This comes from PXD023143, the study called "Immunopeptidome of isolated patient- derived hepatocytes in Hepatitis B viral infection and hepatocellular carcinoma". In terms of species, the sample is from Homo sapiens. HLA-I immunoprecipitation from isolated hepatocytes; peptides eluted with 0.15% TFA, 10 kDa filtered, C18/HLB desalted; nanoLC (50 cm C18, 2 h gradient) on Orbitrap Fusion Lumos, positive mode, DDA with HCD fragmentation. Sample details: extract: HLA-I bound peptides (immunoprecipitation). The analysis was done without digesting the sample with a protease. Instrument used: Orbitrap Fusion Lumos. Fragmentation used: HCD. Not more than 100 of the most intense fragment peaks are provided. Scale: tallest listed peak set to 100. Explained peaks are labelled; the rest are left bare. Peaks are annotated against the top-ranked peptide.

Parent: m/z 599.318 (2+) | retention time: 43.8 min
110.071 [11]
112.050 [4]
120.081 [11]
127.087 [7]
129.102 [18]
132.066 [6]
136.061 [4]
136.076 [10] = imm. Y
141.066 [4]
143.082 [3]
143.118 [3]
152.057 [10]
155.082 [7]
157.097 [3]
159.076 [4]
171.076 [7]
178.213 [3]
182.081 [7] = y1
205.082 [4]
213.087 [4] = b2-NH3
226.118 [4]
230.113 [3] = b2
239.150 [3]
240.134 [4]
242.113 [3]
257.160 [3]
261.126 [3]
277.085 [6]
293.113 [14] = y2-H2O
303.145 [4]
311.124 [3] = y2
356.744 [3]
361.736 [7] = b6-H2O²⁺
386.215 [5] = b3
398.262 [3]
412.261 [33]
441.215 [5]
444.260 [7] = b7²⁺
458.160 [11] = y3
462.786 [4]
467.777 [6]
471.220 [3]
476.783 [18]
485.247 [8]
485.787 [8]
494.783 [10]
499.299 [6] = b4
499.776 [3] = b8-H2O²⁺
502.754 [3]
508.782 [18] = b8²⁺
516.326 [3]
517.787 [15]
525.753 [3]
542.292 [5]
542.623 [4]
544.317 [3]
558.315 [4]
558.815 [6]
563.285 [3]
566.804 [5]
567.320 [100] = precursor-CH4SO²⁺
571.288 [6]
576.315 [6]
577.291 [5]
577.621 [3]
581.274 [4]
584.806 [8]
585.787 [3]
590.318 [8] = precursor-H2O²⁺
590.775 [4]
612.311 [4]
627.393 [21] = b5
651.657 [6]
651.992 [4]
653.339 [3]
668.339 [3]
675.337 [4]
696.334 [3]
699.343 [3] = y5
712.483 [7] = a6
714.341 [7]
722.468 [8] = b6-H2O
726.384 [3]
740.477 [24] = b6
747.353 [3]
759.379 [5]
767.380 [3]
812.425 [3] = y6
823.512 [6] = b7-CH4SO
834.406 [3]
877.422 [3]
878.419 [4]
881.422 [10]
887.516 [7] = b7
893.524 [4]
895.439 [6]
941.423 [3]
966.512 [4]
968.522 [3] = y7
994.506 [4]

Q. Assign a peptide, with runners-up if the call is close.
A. TQRLKIM(ox)EY (99%)

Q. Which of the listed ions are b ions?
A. b2, b3, b4, b5, b6, b7 and b8.